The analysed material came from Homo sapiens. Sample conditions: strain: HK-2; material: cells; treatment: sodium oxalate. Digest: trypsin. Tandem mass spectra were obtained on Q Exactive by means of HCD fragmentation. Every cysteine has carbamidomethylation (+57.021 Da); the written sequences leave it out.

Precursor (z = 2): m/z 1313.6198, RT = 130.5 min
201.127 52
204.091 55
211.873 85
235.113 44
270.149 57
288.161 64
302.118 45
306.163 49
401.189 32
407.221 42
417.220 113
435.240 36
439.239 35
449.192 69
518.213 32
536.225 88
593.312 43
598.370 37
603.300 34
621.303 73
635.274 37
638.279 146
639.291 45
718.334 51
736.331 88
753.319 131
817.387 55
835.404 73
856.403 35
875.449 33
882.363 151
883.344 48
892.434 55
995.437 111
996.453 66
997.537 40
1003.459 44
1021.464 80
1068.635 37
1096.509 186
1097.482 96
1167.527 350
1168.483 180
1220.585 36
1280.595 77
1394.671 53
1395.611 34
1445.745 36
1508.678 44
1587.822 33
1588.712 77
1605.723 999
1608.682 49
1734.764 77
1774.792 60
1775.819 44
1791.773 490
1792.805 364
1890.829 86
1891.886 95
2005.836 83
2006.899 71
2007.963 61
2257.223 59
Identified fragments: b3-H2O (270.149) | y2 (306.163) | b4-H2O (417.220) | a5 (593.312) | b5-H2O (603.300) | b5 (621.303) | y5 (638.279) | b6 (736.331) | b7-H2O (817.387) | b7 (835.404) | b8 (892.434) | y8 (995.437) | y18^2 (1003.459) | b9 (1021.464) | y19^2 (1096.509) | y10 (1167.527) | y11 (1280.595) | y13 (1508.678) | y14-NH3 (1588.712) | y14 (1605.723) | y15 (1734.764) | y16-NH3 (1774.792) | y16 (1791.773)
Shortlist:
1. SLSFWDVGEPNNIATLEDCATMR 99%
Chemical formula: C112H172N30O39S2
Theoretical neutral mass: 2625.1839 Da
Precursor error: +15.6 ppm
Share of listed intensity explained: 55%
Bond coverage: 12 of 22
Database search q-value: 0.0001
Source protein: C-type lectin domain family 4 member E (CLEC4E, Q9ULY5)
Species: Homo sapiens
Observed mass: 2625.225 Da